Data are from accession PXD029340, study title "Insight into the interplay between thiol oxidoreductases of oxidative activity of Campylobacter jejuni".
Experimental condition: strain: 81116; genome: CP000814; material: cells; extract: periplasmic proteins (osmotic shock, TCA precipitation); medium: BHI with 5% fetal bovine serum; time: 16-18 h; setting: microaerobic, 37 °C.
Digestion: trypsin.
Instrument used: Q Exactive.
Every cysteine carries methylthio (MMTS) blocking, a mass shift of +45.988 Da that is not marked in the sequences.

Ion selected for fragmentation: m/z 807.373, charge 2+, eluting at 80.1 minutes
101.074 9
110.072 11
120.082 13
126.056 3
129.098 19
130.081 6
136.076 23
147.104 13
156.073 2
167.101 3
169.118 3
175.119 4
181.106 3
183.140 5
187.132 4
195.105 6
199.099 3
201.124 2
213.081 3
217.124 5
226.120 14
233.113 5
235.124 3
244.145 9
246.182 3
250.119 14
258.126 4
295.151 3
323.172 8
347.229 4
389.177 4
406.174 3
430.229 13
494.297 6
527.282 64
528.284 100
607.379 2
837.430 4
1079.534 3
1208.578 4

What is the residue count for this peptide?
13 residues in total.

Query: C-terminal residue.
Lysine, K.

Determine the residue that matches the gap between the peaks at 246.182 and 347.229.
For a gap of 101.047, the match is threonine (T), with residue mass 101.048.

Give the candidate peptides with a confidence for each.
1) NYQENQDDIFTVK - confident

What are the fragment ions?
120.082	F immonium
136.076	Y immonium
246.182	y2
250.119	a2
347.229	y3
406.174	b3
494.297	y4
607.379	y5
837.430	y7
1079.534	y9
1208.578	y10

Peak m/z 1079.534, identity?
The signal at m/z 1079.534 corresponds to y9, namely the last 9 residues (NQDDIFTVK), charge 1+.

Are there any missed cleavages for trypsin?
No, none.

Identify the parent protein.
30S ribosomal protein S1 (BG735_03160, A0A5T0Q2L5), residues 112 to 124 (shared; other genes: 27).

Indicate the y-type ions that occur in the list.
y2, y3, y4, y5, y7, y9 and y10.